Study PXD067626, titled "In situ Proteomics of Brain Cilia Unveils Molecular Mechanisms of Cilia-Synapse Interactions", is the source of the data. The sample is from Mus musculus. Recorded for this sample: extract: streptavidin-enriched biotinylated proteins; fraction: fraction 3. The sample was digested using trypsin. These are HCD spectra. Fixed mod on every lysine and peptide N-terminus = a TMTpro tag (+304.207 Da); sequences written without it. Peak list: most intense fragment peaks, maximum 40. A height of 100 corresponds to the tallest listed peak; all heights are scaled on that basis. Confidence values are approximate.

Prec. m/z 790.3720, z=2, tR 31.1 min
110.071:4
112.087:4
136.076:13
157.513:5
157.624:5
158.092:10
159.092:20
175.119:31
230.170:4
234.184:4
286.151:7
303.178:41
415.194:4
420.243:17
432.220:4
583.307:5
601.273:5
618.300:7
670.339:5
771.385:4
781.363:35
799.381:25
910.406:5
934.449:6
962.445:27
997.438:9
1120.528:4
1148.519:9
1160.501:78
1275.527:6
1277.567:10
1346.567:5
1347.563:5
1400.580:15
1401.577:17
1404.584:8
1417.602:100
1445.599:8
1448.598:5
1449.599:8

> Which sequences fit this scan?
{"DYSEYWEGAR": 0.99}

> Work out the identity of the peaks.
{"112.087": "immonium R-NH3", "136.076": "immonium Y", "158.092": "y1-NH3", "159.092": "immonium W", "175.119": "y1", "286.151": "y3-NH3", "303.178": "y3", "415.194": "y4-NH3", "420.243": "b1", "432.220": "y4", "583.307": "b2", "601.273": "y5-NH3", "618.300": "y5", "670.339": "b3", "771.385": "a4", "781.363": "y6", "799.381": "b4", "910.406": "y7", "934.449": "a5", "962.445": "b5", "997.438": "y8", "1120.528": "a6", "1148.519": "b6", "1160.501": "y9", "1277.567": "b7"}

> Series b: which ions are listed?
b1, b2, b3, b4, b5, b6 and b7.

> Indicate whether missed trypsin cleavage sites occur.
No missed sites.

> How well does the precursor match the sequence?
From the calculated m/z, 790.3710, an error of +1.2 ppm follows.